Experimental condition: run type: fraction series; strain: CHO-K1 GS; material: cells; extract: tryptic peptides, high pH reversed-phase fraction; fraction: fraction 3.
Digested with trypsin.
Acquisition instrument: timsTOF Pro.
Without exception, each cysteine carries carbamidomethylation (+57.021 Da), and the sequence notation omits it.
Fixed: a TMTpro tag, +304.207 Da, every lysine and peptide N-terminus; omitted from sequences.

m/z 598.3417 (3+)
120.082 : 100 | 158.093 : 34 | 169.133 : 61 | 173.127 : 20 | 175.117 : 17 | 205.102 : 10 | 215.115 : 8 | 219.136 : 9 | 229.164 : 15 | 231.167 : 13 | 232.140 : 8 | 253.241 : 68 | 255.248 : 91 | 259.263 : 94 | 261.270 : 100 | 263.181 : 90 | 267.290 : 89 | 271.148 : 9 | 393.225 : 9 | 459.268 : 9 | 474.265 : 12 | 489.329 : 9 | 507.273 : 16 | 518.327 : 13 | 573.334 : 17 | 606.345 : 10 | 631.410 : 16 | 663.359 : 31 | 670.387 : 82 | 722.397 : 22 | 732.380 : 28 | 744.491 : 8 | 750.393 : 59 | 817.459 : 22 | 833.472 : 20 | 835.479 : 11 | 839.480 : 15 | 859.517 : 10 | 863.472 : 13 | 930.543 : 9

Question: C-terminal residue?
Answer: Arginine [R].

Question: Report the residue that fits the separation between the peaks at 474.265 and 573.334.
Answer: The residue matching the gap of 99.069 is valine (V), residue mass 99.068.

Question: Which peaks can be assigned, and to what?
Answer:
175.117 → y1+ +R
232.140 → y2+ +G
474.265 → y4+ +IE
573.334 → y5+ +V
670.387 → y6+ +P
817.459 → y7+ +F
930.543 → y8+ +L
507.273 → b2+ +DS
606.345 → b3+ +V
663.359 → b4+ +G
750.393 → b5+ +S
863.472 → b6+ +L
158.093 → y1-NH3+
215.115 → y2-NH3+
732.380 → b5-H2O+
722.397 → a5+
835.479 → a6+
120.082 → immonium F

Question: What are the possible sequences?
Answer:
1. DSVGSLLFPVIEGR (99%)